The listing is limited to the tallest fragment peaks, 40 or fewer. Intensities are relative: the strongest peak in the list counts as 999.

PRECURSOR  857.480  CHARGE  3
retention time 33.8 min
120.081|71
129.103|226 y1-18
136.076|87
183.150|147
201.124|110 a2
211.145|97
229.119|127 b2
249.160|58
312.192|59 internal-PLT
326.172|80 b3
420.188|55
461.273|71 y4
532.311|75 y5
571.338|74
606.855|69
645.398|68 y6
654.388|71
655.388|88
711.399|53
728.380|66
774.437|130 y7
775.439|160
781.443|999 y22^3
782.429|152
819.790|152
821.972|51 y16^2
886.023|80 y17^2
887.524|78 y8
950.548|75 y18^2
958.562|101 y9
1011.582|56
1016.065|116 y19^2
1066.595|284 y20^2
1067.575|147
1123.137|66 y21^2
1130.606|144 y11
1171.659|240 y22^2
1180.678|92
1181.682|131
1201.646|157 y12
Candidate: IDPLTMEKLSLKAGDAIEIAGKEK, low; IDPLTMEKLSIKAGDAIEIAGKEK, low
I/L variants: identical fragment masses.

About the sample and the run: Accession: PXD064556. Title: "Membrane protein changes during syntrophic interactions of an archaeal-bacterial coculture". The study's record names Nitratidesulfovibrio vulgaris str. Hildenborough and Methanococcus maripaludis S2. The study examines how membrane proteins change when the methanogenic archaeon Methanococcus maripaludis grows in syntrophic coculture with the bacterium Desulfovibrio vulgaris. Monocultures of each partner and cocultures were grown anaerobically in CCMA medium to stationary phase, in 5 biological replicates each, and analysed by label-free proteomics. Conditions of this sample: treatment: monoculture; material: whole cells; medium: CCMA medium, anaerobic, 37 °C; time: stationary phase. Proteins were digested with trypsin. For these measurements the instrument was Orbitrap Exploris 480 and fragmentation was done by HCD.